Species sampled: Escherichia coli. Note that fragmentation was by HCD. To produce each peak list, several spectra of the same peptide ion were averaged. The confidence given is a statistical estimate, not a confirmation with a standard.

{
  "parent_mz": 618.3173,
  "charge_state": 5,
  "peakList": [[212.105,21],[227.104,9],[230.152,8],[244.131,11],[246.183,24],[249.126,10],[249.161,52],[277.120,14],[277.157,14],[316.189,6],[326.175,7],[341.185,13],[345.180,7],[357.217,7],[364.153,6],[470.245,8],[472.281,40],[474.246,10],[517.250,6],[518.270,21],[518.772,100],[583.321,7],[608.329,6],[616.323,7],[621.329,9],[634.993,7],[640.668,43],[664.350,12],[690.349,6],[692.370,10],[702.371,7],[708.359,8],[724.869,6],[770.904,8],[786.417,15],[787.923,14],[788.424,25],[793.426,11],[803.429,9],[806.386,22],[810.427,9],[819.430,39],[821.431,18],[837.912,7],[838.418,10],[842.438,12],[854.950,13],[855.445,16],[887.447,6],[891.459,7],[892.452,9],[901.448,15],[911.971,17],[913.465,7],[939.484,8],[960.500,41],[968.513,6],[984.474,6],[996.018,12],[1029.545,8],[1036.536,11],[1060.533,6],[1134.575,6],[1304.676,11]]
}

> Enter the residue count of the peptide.
26 residues.

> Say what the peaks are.
246.183 = y2; 472.281 = y4; 786.417 = y6; 901.448 = y7; 1029.545 = y8; 1304.676 = y10; 702.371 = y11²⁺; 770.904 = y12²⁺; 819.430 = y13²⁺; 854.950 = y14²⁺; 911.971 = y15²⁺; 960.500 = y16²⁺; 640.668 = y16³⁺; 996.018 = y17²⁺; 664.350 = y17³⁺; 1060.533 = y18²⁺; 277.157 = b2; 621.329 = b5; 968.513 = b8; 690.349 = b12²⁺; 892.452 = b16²⁺; 357.217 = y3-H2O; 810.427 = y13-H2O²⁺; 803.429 = b7-H2O; 249.161 = a2; 212.105 = internal PN; 227.104 = internal PE; 230.152 = internal TK; 244.131 = internal KD; 249.126 = internal FE-CO; 277.120 = internal FE; 326.175 = internal PEV; 345.180 = internal TKD; 364.153 = internal SFE; 517.250 = internal PNAPH; 616.323 = internal PNAPHV; 855.445 = y14²⁺ M+1

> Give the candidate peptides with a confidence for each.
IYTKDISFEAPNAPHVFQKDWQPEVK
How sure: near certain, 99%
Not ruled out: none found

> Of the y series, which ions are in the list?
y2, y4, y6, y7, y8, y10, y11, y12, y13, y14, y15, y16, y17 and y18.

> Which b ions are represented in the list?
b2, b5, b8, b12 and b16.

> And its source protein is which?
Protein-export protein SecB (secB, P0AG86), residues 16 to 41.